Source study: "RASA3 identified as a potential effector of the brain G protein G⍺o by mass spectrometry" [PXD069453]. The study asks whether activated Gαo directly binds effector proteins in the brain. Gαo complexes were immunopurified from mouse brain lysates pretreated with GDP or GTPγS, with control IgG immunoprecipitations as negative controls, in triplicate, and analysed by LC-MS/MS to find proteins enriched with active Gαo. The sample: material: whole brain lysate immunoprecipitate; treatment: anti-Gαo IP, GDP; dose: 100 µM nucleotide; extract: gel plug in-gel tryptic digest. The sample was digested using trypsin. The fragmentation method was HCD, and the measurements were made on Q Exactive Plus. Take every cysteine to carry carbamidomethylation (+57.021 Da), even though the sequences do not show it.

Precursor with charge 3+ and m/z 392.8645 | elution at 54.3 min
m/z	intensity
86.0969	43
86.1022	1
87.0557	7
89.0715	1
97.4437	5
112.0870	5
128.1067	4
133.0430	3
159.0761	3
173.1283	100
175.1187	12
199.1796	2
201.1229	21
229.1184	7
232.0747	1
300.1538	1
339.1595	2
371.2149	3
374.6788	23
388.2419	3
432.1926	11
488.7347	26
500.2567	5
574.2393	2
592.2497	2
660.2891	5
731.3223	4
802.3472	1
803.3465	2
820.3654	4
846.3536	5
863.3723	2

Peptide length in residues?
10 residues.

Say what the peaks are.
y(1) +R = 175.1187, y(3) +GR = 388.2419, y(5)++ +CE = 339.1595, y(6)++ +A = 374.6788, y(7) +D = 863.3723, y(7)++ = 432.1926, y(8)++ +L = 488.7347, b(2) +SL = 201.1229, b(8) = 846.3536, y(3)-NH3 = 371.2149, y(4)-NH3 = 500.2567, y(6)-NH3 = 731.3223, a(2) = 173.1283, int LD = 229.1184, int AC = 232.0747, int LDA = 300.1538, Imm-L/I = 86.0969, Imm-R-NH3 = 112.0870, Imm-C(cam) = 133.0430

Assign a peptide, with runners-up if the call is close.
SLLDACEGRR
Posterior probability: 99%

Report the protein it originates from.
Spectrin beta chain, non-erythrocytic 1 (Sptbn1, Q62261), residues 1895 to 1904.